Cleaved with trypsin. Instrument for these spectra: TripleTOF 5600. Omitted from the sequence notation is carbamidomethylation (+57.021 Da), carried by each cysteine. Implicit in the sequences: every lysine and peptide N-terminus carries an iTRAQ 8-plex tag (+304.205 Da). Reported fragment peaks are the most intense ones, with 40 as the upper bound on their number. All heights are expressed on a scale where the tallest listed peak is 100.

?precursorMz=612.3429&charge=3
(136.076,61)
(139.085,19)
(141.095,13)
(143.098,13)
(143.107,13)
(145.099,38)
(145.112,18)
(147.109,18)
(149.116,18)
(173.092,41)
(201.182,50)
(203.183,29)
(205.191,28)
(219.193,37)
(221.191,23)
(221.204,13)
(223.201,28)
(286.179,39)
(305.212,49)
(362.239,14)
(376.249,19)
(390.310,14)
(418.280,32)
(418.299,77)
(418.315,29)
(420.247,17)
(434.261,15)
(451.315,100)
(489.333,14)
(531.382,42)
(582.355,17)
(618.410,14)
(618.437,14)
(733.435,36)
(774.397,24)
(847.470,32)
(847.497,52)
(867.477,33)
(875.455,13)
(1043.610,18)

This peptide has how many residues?
Number of residues: 10.

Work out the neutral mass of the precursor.
Take the m/z, subtract 1.00728, multiply what remains by 3, and you get 1834.007 Da.

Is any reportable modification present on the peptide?
No reportable modification.

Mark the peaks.
  136.076 immonium Y
  305.212 cleaved tag
  418.299 b1
  451.315 y1
  531.382 b2
  618.410 b3
  733.435 b4
  774.397 y3
  847.470 b5
  875.455 y4
  1043.610 b7-H2O

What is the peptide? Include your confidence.
IISDNLTYCK - confident

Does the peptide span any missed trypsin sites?
Zero missed sites.

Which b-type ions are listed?
b1, b2, b3, b4 and b5.

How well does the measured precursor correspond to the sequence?
Compared with the calculated m/z (612.3446), the error amounts to -2.8 ppm.

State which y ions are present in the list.
y1, y3 and y4.